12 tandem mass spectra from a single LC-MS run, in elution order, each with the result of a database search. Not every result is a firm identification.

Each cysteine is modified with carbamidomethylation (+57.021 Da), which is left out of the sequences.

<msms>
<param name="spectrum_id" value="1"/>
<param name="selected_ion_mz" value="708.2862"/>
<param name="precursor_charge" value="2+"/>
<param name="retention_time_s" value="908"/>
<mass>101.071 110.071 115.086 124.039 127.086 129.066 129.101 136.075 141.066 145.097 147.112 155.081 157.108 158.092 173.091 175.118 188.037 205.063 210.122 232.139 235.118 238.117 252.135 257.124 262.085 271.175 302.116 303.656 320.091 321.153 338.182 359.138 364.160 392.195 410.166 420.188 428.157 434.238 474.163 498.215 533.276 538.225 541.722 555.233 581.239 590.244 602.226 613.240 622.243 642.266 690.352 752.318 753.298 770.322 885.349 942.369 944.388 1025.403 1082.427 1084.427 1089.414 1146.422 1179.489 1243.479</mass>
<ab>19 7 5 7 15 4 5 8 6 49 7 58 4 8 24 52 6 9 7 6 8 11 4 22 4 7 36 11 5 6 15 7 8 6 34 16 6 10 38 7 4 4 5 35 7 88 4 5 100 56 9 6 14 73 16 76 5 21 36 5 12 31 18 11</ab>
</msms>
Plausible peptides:
1. TAPGM(+15.99)GDQSGCYR 99%
Error: -1.9 ppm
Fragment annotation: y1 = 175.12, y2 = 338.18, y3 = 498.22, y4 = 555.23, y5 = 642.27, y6 = 770.32, y7 = 885.35, y8 = 942.37, y9 = 1089.41, y10 = 1146.42, y11 = 1243.48, y11^2 = 622.24, b2 = 173.09, y1-18 = 157.11, y1-17 = 158.09, y2-17 = 321.15, y6-18 = 752.32, y6-17 = 753.30, y9-64 = 1025.40, y10-64 = 1082.43, y11-64 = 1179.49, y11-64^2 = 590.24, y11-18^2 = 613.24, b2-18 = 155.08, b3-18 = 252.14, a2 = 145.10, int. GM(+15.99) = 205.06, int. GM(+15.99)G = 262.09, int. PGM(+15.99) = 302.12, int. M(+15.99)GD = 320.09, int. PGM(+15.99)G = 359.14, int. PGM(+15.99)GD = 474.16, int. PGM(+15.99)GDQ = 602.23, Imm-Q = 101.07, Imm-Y = 136.08

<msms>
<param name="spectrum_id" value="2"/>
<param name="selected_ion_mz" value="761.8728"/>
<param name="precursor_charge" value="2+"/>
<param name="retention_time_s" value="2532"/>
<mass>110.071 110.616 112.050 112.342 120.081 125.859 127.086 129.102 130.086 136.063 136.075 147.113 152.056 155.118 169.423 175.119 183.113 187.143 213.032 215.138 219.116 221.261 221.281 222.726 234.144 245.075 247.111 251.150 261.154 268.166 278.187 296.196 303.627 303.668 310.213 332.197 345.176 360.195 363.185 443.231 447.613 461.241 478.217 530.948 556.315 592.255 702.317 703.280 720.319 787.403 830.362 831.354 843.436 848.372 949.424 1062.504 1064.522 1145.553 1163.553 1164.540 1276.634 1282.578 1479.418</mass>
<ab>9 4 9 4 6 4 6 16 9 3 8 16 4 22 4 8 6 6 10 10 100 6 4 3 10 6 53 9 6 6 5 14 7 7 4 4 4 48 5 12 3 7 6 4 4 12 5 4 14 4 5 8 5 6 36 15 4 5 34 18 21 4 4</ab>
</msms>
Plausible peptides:
1. M(+15.99)VLTLTQQNDESK 99%
Error: -2.2 ppm
Protein's organism: Homo sapiens
Fragment annotation: y1 = 147.11, y2 = 234.14, y3 = 363.19, y4 = 478.22, y5 = 592.26, y6 = 720.32, y7 = 848.37, y8 = 949.42, y9 = 1062.50, y10 = 1163.55, y11 = 1276.63, b2 = 247.11, b3 = 360.20, b4 = 461.24, y1-18 = 129.10, y1-17 = 130.09, y3-18 = 345.18, y7-18 = 830.36, y7-17 = 831.35, b2-64 = 183.11, b3-64 = 296.20, b4-18 = 443.23, b5-18 = 556.32, a2 = 219.12, a3 = 332.20, int. LT-28 = 187.14, int. LT = 215.14, int. DE = 245.08

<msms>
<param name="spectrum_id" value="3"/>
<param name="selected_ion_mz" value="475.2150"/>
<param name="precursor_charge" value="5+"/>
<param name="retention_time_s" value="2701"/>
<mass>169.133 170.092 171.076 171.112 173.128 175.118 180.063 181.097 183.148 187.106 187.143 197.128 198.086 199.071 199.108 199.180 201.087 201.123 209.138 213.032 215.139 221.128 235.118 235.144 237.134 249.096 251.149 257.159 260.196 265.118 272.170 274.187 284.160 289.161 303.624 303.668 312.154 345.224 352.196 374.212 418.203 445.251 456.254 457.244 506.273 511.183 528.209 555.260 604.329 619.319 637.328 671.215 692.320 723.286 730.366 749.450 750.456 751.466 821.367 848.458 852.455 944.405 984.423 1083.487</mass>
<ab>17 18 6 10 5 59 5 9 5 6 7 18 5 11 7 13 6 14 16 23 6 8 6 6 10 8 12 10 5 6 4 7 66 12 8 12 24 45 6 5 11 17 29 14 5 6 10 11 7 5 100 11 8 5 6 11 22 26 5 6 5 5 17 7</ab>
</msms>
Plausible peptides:
1. FTM(+15.99)DCVAPTIHVYEHHENR 99%
Error: -3.7 ppm
Protein's organism: Homo sapiens
Fragment annotation: y1 = 175.12, y2 = 289.16, y3 = 418.20, y4 = 555.26, y5 = 692.32, y6 = 821.37, y7 = 984.42, y8 = 1083.49, b4 = 511.18, b5 = 671.22, a2 = 221.13

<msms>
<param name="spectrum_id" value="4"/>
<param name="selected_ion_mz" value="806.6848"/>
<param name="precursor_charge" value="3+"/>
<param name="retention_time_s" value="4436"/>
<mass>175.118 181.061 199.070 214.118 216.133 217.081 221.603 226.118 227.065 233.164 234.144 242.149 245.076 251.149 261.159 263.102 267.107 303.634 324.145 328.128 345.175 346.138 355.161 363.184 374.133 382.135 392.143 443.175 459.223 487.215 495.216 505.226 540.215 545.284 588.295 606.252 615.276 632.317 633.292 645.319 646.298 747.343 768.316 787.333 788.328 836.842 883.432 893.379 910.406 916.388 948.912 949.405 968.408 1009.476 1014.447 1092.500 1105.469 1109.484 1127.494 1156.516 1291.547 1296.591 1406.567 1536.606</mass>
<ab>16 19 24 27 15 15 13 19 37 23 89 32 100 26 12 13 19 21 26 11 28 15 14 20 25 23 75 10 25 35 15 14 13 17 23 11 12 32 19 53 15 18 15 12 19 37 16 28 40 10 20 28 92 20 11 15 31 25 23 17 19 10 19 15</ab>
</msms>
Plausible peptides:
1. EDFLQLHEDWHYCGPQESK 99%
Error: -2.4 ppm
Protein's organism: Homo sapiens
Fragment annotation: y2 = 234.14, y3 = 363.18, y5 = 588.30, y6 = 645.32, y8 = 968.41, y9 = 1105.47, y10 = 1291.55, y11 = 1406.57, y12^2 = 768.32, y13^2 = 836.84, y14^2 = 893.38, b2 = 245.08, b3 = 392.14, b4 = 505.23, b5 = 633.29, b7 = 883.43, b9 = 1127.49, y2-18 = 216.13, y3-18 = 345.18, y7-18 = 787.33, y7-17 = 788.33, b2-18 = 227.07, b3-18 = 374.13, b4-18 = 487.22, b5-18 = 615.28, b9-18 = 1109.48, a2 = 217.08, int. PQ = 226.12, int. FL-28 = 233.16, int. LQ = 242.15, int. LH = 251.15, int. FL = 261.16, int. DF = 263.10, int. HE = 267.11, int. WH = 324.15, int. PQE = 355.16, int. HED = 382.14, int. LHED = 495.22

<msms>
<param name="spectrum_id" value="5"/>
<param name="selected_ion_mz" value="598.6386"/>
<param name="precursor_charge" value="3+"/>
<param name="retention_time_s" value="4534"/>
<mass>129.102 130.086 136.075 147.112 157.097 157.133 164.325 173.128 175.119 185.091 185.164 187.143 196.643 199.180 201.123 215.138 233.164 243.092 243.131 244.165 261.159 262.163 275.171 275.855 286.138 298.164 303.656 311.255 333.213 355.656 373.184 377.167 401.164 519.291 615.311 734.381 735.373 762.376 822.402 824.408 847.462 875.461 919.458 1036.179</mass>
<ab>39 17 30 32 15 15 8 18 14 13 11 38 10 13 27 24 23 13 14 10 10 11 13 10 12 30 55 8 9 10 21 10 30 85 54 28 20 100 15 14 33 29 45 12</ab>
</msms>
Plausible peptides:
1. IDRTEFIPSTDPFQK 99%
Error: -3.1 ppm
Protein's organism: Homo sapiens
Fragment annotation: y1 = 147.11, y2 = 275.17, y4 = 519.29, y6 = 735.37, y7 = 822.40, y8 = 919.46, b5 = 615.31, b6 = 762.38, b7 = 875.46, b14^2 = 824.41, y1-18 = 129.10, y1-17 = 130.09, b6-17^2 = 373.18, a2 = 201.12, a6 = 734.38, a7 = 847.46, int. PS-28 = 157.10, int. PS = 185.09, int. FI-28 = 233.16, int. FI = 261.16, int. PST = 286.14, int. PSTD = 401.16

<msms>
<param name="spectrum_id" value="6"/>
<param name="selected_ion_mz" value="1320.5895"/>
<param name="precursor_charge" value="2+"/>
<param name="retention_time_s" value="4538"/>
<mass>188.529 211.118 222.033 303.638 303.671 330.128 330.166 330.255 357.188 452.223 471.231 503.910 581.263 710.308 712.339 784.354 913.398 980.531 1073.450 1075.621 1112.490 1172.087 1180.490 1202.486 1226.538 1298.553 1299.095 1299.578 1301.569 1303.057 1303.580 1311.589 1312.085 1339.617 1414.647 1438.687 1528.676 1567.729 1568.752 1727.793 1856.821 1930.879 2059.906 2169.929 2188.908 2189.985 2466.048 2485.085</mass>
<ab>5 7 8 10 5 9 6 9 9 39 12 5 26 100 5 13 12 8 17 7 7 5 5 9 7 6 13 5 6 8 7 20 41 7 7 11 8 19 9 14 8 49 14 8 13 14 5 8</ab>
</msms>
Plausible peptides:
1. ARENPSEEAQNLVEFTDEEGYGR 99%
Error: -3.5 ppm
Protein's organism: Homo sapiens
Fragment annotation: y4 = 452.22, y5 = 581.26, y6 = 710.31, y9 = 1073.45, y10 = 1202.49, y11 = 1301.57, y12 = 1414.65, y13 = 1528.68, y15 = 1727.79, y16 = 1856.82, y19 = 2169.93, b3 = 357.19, b4 = 471.23, b7 = 784.35, b8 = 913.40, b10 = 1112.49, b11 = 1226.54, b12 = 1339.62, b13 = 1438.69, b14 = 1567.73, b17 = 1930.88, b18 = 2059.91, b22 = 2466.05, b2-17 = 211.12, precursor-18^2 = 1311.59, precursor-17^2 = 1312.09, int. EEA = 330.13

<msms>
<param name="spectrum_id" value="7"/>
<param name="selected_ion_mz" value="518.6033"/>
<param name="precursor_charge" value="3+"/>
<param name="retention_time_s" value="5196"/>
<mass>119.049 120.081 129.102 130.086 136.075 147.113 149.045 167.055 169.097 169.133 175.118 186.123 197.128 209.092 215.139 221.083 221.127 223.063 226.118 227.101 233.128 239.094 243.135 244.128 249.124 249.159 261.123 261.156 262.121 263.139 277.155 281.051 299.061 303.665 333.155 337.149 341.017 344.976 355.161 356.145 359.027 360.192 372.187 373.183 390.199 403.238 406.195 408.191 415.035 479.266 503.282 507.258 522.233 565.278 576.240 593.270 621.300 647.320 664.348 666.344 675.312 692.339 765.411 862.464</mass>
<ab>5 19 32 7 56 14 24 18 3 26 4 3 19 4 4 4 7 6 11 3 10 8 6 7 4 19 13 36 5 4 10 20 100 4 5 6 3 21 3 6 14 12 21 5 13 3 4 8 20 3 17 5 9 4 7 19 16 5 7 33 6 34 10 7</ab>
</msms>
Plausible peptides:
1. VPYFNAPVYLENK 99%
Error: -2.9 ppm
Protein's organism: Homo sapiens
Fragment annotation: y1 = 147.11, y2 = 261.16, y3 = 390.20, y4 = 503.28, y5 = 666.34, y6 = 765.41, y7 = 862.46, b2 = 197.13, b3 = 360.19, b4 = 507.26, b5 = 621.30, b6 = 692.34, y1-18 = 129.10, y1-17 = 130.09, y2-17 = 244.13, y3-18 = 372.19, b6-17 = 675.31, a2 = 169.13, a4 = 479.27, a6 = 664.35, int. AP = 169.10, int. LE-28 = 215.14, int. PY-28 = 233.13, int. LE = 243.14, int. YL-28 = 249.16, int. PY = 261.12, int. VY = 263.14, int. YL = 277.16, int. FNA = 333.16, int. YLE = 406.20, int. PYF = 408.19, int. PYFN = 522.23, int. PYFNA = 593.27, Imm-F = 120.08, Imm-Y = 136.08

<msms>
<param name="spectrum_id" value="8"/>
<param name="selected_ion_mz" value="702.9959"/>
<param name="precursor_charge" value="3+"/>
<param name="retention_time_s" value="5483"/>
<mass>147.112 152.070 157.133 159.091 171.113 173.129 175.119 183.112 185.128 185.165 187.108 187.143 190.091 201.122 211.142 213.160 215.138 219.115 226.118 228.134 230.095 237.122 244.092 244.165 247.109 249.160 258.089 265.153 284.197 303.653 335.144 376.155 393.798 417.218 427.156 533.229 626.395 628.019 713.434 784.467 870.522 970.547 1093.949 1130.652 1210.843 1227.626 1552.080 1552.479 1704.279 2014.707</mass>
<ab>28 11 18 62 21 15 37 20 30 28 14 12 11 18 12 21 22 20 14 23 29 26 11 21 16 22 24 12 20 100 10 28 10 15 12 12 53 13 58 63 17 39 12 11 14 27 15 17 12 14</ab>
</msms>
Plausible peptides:
1. M(+15.99)VESCLGSPCWASPQLLR 90%
Error: -1.8 ppm
Protein's organism: Homo sapiens
Fragment annotation: y1 = 175.12, y5 = 626.40, y6 = 713.43, y7 = 784.47, y8 = 970.55, y10 = 1227.63, b2 = 247.11, b3 = 376.16, b2-64 = 183.11, a2 = 219.12, Imm-W = 159.09

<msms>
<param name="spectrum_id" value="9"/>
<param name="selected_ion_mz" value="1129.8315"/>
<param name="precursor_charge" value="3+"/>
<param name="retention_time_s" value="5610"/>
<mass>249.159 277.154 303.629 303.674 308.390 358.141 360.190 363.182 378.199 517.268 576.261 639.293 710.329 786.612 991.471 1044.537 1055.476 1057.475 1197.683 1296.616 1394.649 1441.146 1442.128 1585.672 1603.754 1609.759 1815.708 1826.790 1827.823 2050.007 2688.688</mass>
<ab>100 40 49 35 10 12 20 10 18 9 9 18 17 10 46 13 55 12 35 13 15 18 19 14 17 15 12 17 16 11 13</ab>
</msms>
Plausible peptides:
1. YITEPEMVFEEHEVNEDIQPM(+15.99)TAFESEK 90%
Error: -3.5 ppm
Protein's organism: Homo sapiens
Fragment annotation: y3 = 363.18, y5 = 639.29, y6 = 710.33, y9 = 1055.48, y11 = 1296.62, y24^2 = 1441.15, b2 = 277.15, b3 = 378.20, y9-64 = 991.47, b3-18 = 360.19, a2 = 249.16, int. PEM = 358.14

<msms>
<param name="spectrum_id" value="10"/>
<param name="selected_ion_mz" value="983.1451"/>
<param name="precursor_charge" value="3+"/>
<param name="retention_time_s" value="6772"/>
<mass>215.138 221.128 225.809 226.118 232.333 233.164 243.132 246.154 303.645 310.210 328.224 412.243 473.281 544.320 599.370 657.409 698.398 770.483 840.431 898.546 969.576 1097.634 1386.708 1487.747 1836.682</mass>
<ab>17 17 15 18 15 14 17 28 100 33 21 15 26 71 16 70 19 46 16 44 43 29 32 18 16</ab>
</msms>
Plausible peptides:
1. LLTLEQPQGDSM(+15.99)MTCEQAQLLANLAR 50%
2. LLTLEQPQGDSMM(+15.99)TCEQAQLLANLAR 40%
Too few site-determining ions to place the modification firmly.
Protein's organism: Homo sapiens
Fragment annotation (top candidate): y2 = 246.15, y4 = 473.28, y5 = 544.32, y6 = 657.41, y7 = 770.48, y8 = 898.55, y9 = 969.58, y10 = 1097.63, y12 = 1386.71, y13 = 1487.75, b3 = 328.22, b6 = 698.40, b3-18 = 310.21, int. LT = 215.14, int. QP = 226.12, int. LE = 243.13

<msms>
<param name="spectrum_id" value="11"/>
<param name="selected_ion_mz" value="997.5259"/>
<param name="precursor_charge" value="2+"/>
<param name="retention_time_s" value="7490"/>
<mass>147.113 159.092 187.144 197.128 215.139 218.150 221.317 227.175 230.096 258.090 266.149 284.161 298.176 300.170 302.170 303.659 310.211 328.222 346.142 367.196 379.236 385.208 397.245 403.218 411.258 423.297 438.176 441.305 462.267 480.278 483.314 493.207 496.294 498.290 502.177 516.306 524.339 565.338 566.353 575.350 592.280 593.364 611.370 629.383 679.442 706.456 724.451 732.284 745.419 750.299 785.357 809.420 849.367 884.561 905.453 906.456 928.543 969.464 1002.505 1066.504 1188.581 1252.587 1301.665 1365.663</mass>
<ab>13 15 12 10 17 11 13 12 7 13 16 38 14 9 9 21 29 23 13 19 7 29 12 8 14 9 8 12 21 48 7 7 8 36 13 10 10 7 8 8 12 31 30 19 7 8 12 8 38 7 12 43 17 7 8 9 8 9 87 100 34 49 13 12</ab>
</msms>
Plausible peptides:
1. LSTLTLLWPCPM(+15.99)TFVAK 95%
Error: -2.2 ppm
Protein's organism: Homo sapiens
Fragment annotation: y1 = 147.11, y2 = 218.15, y5 = 565.34, y7 = 809.42, y8 = 969.46, y9 = 1066.50, y10 = 1252.59, y11 = 1365.66, b3 = 302.17, b5 = 516.31, b6 = 629.38, b8 = 928.54, y7-64 = 745.42, y8-64 = 905.45, y9-64 = 1002.51, y10-64 = 1188.58, y11-64 = 1301.67, b3-18 = 284.16, b4-18 = 397.25, b5-18 = 498.29, b6-18 = 611.37, b7-18 = 724.45, int. LTL-18 = 310.21, int. LTL = 328.22, int. PM(+15.99)T = 346.14, int. STLT = 403.22, int. LTLL = 441.31, int. PCPM(+15.99) = 502.18, int. PM(+15.99)TFV = 592.28, int. PCPM(+15.99)TF = 750.30, Imm-W = 159.09, y8-64 iso1 = 906.46

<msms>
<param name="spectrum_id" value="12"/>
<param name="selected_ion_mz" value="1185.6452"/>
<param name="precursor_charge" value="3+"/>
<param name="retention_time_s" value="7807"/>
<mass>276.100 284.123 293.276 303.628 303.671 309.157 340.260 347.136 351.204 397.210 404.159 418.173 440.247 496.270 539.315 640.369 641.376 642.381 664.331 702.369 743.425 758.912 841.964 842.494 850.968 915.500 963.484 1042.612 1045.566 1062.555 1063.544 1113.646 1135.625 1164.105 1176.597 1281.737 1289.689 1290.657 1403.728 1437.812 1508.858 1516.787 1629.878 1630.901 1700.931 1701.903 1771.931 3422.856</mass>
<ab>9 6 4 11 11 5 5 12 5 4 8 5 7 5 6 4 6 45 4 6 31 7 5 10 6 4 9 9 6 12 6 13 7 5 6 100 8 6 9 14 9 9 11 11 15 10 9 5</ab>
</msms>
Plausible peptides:
1. LLLADENGHVGGLNLLAAGAM(+15.99)AGVPAASLVTPADVIK 90%
Error: -1.1 ppm
Protein's organism: Homo sapiens
Fragment annotation: y6 = 642.38, y7 = 743.43, y8 = 842.49, y10 = 1042.61, y11 = 1113.65, y13 = 1281.74, y13^2 = 641.38, y15 = 1437.81, y16 = 1508.86, b3 = 340.26, b9 = 963.48, b10 = 1062.56, b12 = 1176.60, b13 = 1289.69, b14 = 1403.73, b14^2 = 702.37, b15 = 1516.79, b15^2 = 758.91, b16 = 1629.88, b17 = 1700.93, b17^2 = 850.97, b17-18^2 = 841.96, int. GAM(+15.99) = 276.10, int. PAD = 284.12, int. AGAM(+15.99) = 347.14, int. PAASL = 440.25, int. PAASLV = 539.32

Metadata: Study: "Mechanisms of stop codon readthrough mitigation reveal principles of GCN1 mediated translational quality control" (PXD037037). Species in the dataset: Caenorhabditis elegans and Homo sapiens. Proteins were digested with trypsin. The instrument in this experiment was Q Exactive HF; ions were fragmented by HCD.